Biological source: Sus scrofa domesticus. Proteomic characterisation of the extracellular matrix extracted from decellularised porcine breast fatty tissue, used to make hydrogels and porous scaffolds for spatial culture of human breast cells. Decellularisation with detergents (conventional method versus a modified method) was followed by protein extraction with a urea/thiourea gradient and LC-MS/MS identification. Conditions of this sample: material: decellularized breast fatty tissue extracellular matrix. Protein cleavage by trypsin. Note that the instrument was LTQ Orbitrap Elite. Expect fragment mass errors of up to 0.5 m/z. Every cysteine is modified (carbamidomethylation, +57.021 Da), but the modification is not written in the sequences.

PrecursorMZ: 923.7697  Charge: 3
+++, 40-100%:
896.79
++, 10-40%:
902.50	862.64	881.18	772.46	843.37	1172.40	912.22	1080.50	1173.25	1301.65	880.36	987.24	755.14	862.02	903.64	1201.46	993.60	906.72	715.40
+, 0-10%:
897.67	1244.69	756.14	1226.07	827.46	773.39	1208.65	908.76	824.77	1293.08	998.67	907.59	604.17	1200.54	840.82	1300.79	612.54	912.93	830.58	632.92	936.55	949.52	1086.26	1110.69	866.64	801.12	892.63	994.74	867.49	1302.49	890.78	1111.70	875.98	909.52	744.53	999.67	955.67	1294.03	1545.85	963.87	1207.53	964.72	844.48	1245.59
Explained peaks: y(7)+ at 715.40 | y(8)+ +G at 772.46 | y(9)+ +A at 843.37 | y(12)+ +PGL at 1110.69 | y(13)+ +P at 1207.53 | y(14)++ +G at 632.92 | y(19)++ at 880.36 | y(21)++ +RG at 987.24 | y(23)++ +GE at 1080.50 | y(25)++ +PS at 1172.40 | y(26)++ +G at 1200.54 | b(18)++ at 830.58 | b(27)++ at 1226.07 | b(10)-NH3+ at 936.55 | b(11)-NH3+ at 993.60 | y(8)+ M+1 at 773.39 | y(9)+ M+1 at 844.48 | b(11)-NH3+ M+1 at 994.74
Best match: QGPSGPSGERGPP(ox)GPMGPPGLAGPP(ox)GESGR
Confidence in the match: 0.55
Lower-ranked matches: QGPSGPSGERGPPGPM(ox)GPPGLAGPP(ox)GESGR (0.05); anything else (0.40)
Observed mass: 2768.287 Da